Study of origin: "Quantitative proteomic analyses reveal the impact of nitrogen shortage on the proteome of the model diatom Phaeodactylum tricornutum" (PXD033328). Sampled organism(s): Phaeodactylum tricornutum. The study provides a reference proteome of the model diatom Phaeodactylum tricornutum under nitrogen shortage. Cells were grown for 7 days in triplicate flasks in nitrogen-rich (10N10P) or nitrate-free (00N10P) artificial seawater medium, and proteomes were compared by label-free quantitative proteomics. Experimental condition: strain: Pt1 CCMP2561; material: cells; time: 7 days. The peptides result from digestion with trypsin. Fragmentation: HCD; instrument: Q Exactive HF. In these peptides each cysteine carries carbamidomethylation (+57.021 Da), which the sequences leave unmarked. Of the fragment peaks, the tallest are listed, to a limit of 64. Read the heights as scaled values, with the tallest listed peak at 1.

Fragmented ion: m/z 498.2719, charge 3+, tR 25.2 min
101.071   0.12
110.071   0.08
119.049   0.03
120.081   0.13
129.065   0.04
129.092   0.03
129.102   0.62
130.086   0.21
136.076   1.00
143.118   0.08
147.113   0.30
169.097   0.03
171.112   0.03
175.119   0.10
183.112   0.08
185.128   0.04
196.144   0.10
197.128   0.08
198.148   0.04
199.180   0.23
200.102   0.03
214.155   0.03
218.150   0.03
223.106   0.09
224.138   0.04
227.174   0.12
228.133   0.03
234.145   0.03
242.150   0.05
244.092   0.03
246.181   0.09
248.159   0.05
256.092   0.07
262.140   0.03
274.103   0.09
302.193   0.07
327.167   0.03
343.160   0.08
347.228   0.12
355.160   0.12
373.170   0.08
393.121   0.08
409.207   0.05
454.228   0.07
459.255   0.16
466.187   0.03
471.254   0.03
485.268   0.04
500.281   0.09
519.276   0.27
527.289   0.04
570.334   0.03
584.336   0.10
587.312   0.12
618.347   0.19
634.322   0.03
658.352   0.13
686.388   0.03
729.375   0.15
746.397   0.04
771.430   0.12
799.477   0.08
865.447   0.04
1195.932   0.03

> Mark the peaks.
147.11: y1, 246.18: y2, 347.23: y3, 519.28: y5, 618.35: y6, 746.40: y7, 485.27: b4, 584.34: b5, 129.10: y1-H2O, 130.09: y1-NH3, 729.38: y7-NH3, 256.09: internal GDT-H2O, 274.10: internal GDT, 343.16: internal ENV, 373.17: internal VGDT, 471.25: internal KENV, 101.07: imm Q, 136.08: imm Y

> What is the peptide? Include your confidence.
IKENVYQVGDTVK (very high, 99%)

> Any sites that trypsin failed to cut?
1 missed: after K2.

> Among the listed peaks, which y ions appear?
y1, y2, y3, y5, y6 and y7.